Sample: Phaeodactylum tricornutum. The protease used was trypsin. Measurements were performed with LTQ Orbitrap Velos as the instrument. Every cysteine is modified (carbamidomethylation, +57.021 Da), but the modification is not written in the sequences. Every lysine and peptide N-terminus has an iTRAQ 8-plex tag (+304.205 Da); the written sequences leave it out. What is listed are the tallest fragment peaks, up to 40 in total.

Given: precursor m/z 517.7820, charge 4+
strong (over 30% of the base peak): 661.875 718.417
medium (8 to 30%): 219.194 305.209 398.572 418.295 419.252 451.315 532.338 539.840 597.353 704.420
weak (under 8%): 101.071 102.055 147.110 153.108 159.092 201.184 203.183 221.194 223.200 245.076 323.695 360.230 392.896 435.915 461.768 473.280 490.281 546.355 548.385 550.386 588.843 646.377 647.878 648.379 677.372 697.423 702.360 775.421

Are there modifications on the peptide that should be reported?
Modified: yes (oxidation on M10).

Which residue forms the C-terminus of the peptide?
The residue is lysine (K).

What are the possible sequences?
- IQNDWQGPQM[+15.9949]VK | 0.99

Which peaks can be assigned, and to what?
451.315 (y1); 418.295 (b1); 550.386 (y2); 159.092 (imm. W); 775.421 (b4); 490.281 (y6^2); 101.071 (imm. Q); 697.423 (y3); 461.768 (y5^2); 546.355 (b2)

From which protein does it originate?
Uncharacterized protein (PTTT1_LOCUS5717, A0A8J9SW73), residues 30 to 41.